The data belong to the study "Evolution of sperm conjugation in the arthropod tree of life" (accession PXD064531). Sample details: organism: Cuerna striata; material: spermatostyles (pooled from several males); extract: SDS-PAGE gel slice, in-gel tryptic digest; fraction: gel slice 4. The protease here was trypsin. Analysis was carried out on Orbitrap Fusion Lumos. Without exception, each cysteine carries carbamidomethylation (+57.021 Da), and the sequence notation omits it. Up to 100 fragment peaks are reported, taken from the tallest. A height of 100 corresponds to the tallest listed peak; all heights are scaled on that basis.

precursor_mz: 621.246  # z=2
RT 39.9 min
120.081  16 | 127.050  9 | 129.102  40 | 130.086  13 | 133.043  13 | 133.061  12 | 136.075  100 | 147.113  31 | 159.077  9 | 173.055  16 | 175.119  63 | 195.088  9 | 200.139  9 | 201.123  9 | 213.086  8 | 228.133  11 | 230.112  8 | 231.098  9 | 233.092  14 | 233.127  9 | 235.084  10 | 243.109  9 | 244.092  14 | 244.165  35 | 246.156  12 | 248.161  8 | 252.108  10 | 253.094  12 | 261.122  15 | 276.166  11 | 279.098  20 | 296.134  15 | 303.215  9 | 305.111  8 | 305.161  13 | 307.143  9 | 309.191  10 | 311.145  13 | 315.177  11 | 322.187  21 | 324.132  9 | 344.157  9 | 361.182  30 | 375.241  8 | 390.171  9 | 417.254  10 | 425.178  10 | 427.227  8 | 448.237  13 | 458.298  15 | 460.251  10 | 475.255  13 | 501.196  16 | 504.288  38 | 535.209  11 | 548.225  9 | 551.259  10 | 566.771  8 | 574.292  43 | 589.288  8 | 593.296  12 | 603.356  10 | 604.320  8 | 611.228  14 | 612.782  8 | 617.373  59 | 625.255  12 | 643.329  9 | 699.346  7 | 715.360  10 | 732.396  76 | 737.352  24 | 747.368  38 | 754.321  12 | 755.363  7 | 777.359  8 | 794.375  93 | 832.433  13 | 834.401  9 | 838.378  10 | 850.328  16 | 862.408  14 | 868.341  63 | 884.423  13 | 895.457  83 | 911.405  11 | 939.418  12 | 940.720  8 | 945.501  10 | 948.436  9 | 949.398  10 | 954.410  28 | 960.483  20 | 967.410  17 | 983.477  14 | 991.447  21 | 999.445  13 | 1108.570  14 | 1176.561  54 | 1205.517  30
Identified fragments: 133.04: Imm-C(cam), 136.08: Imm-Y, 173.06: b(2), 175.12: y(1), 344.16: y(3)-NH3, 361.18: y(3), 460.25: y(4), 574.29: y(5), 737.35: y(6), 794.38: y(7), 954.41: y(8)
Top hit: GDDCGYNVADR
Certainty: 0.99
Mods: only the fixed ones; Measured neutral mass: 1240.477 Da
Likely co-fragmented peptide: GEHTEAEGGVYDISNKR, charge 3, m/z 621.29; its peaks: 303.22: y(2), 324.13: b(3), 417.25: y(3), 425.18: b(4), 504.29: y(4), 617.37: y(5), 625.26: b(6), 732.40: y(6), 868.34: b(9), 895.46: y(7), 967.41: b(10), 1108.57: y(10)